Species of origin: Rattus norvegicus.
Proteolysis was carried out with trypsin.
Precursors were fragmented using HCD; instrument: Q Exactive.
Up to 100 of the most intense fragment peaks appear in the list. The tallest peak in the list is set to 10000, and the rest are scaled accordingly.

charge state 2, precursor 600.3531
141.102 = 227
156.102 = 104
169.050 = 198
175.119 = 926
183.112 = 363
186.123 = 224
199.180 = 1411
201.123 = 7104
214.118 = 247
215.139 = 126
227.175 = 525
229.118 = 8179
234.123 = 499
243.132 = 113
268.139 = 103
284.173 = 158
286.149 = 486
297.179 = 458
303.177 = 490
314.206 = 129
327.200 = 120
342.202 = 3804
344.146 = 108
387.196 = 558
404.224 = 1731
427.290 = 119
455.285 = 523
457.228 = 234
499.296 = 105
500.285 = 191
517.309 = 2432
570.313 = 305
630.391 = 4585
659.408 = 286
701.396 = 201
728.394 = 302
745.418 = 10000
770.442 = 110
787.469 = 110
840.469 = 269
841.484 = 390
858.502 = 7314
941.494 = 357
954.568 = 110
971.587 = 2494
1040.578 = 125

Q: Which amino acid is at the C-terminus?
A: Residue: arginine (R).

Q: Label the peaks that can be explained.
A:
- 175.119: y1 +R
- 303.177: y2 +Q
- 404.224: y3 +T
- 517.309: y4 +L
- 630.391: y5 +I
- 745.418: y6 +D
- 858.502: y7 +I
- 971.587: y8 +L
- 229.118: b2 +DL
- 342.202: b3 +L
- 455.285: b4 +I
- 570.313: b5 +D
- 286.149: y2-NH3
- 387.196: y3-NH3
- 499.296: y4-H2O
- 500.285: y4-NH3
- 728.394: y6-NH3
- 841.484: y7-NH3
- 954.568: y8-NH3
- 201.123: a2
- 314.206: a3
- 427.290: a4
- 199.180: internal LL-CO
- 215.139: internal LT
- 227.175: internal LL

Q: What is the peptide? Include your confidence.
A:
#1 DLLIDILTQR [99%]

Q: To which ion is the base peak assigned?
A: m/z 745.418 represents y6, namely the last 6 residues (DILTQR), charge 1+.

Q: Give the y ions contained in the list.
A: y1, y2, y3, y4, y5, y6, y7 and y8.

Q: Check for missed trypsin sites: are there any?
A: Missed cleavages: none.

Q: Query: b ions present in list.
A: b2, b3, b4 and b5.